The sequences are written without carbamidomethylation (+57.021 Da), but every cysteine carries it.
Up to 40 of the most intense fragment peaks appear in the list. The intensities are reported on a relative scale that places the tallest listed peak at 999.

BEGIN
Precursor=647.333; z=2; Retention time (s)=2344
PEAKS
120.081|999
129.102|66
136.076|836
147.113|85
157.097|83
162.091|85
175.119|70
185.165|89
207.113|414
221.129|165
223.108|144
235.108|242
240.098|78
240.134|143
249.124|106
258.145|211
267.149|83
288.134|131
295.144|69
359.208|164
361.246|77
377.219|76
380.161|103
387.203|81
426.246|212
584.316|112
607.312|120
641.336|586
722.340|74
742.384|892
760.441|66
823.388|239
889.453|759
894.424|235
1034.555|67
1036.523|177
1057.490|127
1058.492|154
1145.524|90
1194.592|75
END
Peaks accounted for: {"imm. F": 120.08, "a2+": 129.10, "b2+": 157.10, "y1+": 175.12, "internal TF-CO": 221.13, "b3-H2O+": 240.13, "internal TF": 249.12, "b3+": 258.15, "internal FF-CO": 267.15, "internal FF": 295.14, "b4-H2O+": 387.20, "y4+": 426.25, "y6+": 584.32, "y7+": 641.34, "y8+": 742.38, "y9+": 889.45, "y10+": 1036.52, "y12+": 1194.59}
Leading candidate: VGTFFTGGTPGPR
Estimated confidence: confident
Formula: C59H88N16O17
Monoisotopic mass: 1292.6513 Da
Bonds covered: 9 of 12
Protein: Slr1681 protein (slr1681, P74276)
Organism: Synechocystis sp.
Probable second peptide in the scan: FSYATDMDTIK (2+), giving y1+ 147.11, b2+ 235.11, y3+ 361.25, y5+ 607.31, y6+ 722.34, y7+ 823.39, y8+ 894.42, y9+ 1057.49

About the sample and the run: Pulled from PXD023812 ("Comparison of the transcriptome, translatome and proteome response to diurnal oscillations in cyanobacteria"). In terms of species, the sample is from Synechocystis sp. PCC 6803 substr. GT-I. The sample: strain: PCC 6803 substrain GT-I; material: cells; medium: BG-11; setting: turbidostat photobioreactor, artificial day-night light regime, 7% CO2. Proteins were cut into peptides with trypsin. The peptide ions were fragmented by HCD; the mass spectrometer was Q Exactive HF.